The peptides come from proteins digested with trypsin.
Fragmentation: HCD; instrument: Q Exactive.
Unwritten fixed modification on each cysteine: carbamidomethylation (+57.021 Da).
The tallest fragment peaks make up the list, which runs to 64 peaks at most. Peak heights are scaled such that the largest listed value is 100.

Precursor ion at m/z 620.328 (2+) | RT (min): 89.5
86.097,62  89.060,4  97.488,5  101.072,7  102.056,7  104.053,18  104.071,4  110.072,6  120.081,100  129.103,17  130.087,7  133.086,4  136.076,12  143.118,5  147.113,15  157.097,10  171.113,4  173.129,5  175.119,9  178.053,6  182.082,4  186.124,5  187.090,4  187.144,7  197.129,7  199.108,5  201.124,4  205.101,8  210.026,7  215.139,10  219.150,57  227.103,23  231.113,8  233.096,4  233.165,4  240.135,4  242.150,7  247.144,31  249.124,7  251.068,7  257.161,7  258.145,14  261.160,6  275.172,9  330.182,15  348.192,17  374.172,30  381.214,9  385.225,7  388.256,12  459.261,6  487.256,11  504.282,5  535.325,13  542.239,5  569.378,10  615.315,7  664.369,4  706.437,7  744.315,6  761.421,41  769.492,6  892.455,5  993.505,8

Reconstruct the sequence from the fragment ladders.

The precursor is at m/z 620.328, its charge is 2+, and its neutral mass is 1238.641 Da.

The y series goes from the C-terminus, and its starting value is water plus a proton (19.018):
y1 147.113: +128.095 = K
y2 275.172: +128.059 = Q
y3 388.256: +113.084 = L/I
y4 535.325: +147.069 = F
y5 664.369: +129.044 = E
y6 761.421: +97.052 = P
y7 892.455: +131.034 = M
y8 993.505: +101.050 = T
Spacing between the final y ion and MH+: 246.14 = perhaps F + V (order unknown)

The b series goes from the N-terminus, and its starting value is a proton (1.007):
b2 247.144: +246.137 = perhaps F + V (order unknown)
b3 348.192: +101.048 = T

So far the sequence reads [246.137 Da]TMPEFLQK, with masses in place of the unread parts. L is written for L/I.

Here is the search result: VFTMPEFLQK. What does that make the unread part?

246.137 = VF (calculated 246.137)
The peptide's calculated mass is 1238.637 Da.

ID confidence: confident
Explained peaks:
- 86.097: Imm-L/I
- 101.072: Imm-Q
- 102.056: Imm-E
- 104.053: Imm-M
- 120.081: Imm-F
- 129.103: y1-H2O
- 130.087: y1-NH3
- 147.113: y1
- 199.108: int. PE-CO
- 205.101: int. TM-CO
- 219.150: a2
- 227.103: int. PE
- 231.113: int. FT-H2O
- 233.096: int. TM
- 233.165: int. FL-CO
- 242.150: int. LQ
- 247.144: b2
- 249.124: int. FT
- 257.161: y2-H2O
- 258.145: y2-NH3
- 261.160: int. FL
- 275.172: y2
- 330.182: b3-H2O
- 348.192: b3
- 374.172: int. PEF
- 381.214: y6 2+
- 388.256: y3
- 487.256: int. PEFL
- 535.325: y4
- 615.315: int. PEFLQ
- 664.369: y5
- 761.421: y6
- 892.455: y7
- 993.505: y8